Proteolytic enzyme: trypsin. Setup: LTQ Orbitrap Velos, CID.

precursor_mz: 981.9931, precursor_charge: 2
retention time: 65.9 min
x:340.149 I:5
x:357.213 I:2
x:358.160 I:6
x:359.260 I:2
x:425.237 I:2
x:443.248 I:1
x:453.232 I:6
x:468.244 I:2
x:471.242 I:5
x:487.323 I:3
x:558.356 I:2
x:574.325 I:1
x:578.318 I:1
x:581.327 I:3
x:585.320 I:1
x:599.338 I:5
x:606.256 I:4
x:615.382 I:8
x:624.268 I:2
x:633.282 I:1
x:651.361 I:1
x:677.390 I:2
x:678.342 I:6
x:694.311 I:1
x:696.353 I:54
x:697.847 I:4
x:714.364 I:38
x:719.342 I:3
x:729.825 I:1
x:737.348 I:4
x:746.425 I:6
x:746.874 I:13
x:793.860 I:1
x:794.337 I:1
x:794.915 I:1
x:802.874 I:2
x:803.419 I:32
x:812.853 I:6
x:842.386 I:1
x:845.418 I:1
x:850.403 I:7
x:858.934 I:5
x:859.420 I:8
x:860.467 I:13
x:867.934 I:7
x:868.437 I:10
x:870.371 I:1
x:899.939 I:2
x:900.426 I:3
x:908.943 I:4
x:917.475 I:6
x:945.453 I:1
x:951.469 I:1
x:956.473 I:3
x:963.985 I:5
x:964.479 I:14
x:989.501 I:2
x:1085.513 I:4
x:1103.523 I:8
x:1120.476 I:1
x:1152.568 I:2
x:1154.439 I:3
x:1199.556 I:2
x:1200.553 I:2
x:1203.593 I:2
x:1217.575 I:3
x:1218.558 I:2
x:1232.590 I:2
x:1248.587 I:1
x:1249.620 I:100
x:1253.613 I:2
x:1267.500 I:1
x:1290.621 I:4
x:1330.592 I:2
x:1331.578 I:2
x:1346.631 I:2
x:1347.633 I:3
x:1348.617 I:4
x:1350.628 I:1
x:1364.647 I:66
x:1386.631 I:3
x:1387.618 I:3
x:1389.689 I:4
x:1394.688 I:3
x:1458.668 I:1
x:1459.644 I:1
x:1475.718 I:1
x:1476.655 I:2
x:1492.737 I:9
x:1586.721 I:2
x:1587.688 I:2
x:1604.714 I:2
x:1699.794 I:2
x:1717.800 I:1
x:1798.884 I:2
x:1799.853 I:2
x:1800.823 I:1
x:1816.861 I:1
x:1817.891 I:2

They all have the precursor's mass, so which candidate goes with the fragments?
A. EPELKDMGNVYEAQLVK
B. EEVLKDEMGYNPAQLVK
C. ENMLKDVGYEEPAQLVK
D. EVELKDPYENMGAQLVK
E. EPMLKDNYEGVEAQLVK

Option: D; peptide: EVELKDPYENMGAQLVK. The counts of b and y ions that match are 12 for A, 20 for B, 12 for C, 29 for D and 17 for E.

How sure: confident
Ion assignments: [(359.260, "y3"), (487.323, "y4"), (558.356, "y5"), (615.382, "y6"), (746.425, "y7"), (860.467, "y8"), (989.501, "y9"), (1152.568, "y10"), (1249.620, "y11"), (1364.647, "y12"), (1492.737, "y13"), (746.874, "y13++"), (803.419, "y14++"), (867.934, "y15++"), (917.475, "y16++"), (358.160, "b3"), (471.242, "b4"), (599.338, "b5"), (714.364, "b6"), (1103.523, "b9"), (1217.575, "b10"), (1348.617, "b11"), (1476.655, "b13"), (1604.714, "b14"), (802.874, "b14++"), (1717.800, "b15"), (859.420, "b15++"), (1816.861, "b16"), (908.943, "b16++"), (1232.590, "y11-NH3"), (1346.631, "y12-H2O"), (1347.633, "y12-NH3"), (1475.718, "y13-NH3"), (794.915, "y14-NH3++"), (858.934, "y15-H2O++"), (340.149, "b3-H2O"), (453.232, "b4-H2O"), (581.327, "b5-H2O"), (696.353, "b6-H2O"), (956.473, "b8-H2O"), (1085.513, "b9-H2O"), (1199.556, "b10-H2O"), (1200.553, "b10-NH3"), (1330.592, "b11-H2O"), (1331.578, "b11-NH3"), (1387.618, "b12-H2O"), (694.311, "b12-H2O++"), (1458.668, "b13-H2O"), (1459.644, "b13-NH3"), (729.825, "b13-H2O++"), (1586.721, "b14-H2O"), (1587.688, "b14-NH3"), (793.860, "b14-H2O++"), (1699.794, "b15-H2O"), (850.403, "b15-H2O++"), (1798.884, "b16-H2O"), (1799.853, "b16-NH3"), (899.939, "b16-H2O++"), (900.426, "b16-NH3++"), (443.248, "a4"), (357.213, "int LKD"), (868.437, "y15++ isotope")]